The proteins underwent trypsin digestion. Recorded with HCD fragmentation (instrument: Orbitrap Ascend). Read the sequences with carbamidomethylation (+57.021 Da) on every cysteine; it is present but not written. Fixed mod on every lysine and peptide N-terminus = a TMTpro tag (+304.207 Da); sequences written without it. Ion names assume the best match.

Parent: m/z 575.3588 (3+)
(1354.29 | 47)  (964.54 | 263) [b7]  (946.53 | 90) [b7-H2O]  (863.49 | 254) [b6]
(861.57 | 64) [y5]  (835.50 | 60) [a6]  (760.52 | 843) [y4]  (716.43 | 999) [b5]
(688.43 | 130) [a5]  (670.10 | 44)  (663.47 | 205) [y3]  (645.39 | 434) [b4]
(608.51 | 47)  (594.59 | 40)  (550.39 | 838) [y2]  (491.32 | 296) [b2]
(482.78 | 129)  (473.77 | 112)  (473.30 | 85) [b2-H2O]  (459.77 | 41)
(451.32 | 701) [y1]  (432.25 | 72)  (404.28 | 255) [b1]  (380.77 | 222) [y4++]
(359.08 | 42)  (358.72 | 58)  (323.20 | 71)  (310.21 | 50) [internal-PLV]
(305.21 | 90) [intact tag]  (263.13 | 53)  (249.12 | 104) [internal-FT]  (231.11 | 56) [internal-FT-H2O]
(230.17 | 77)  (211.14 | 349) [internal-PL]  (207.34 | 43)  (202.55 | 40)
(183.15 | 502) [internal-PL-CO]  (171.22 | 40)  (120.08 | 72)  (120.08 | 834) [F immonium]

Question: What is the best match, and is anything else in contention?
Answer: VSPGAFTPLVK
Estimated probability: 0.99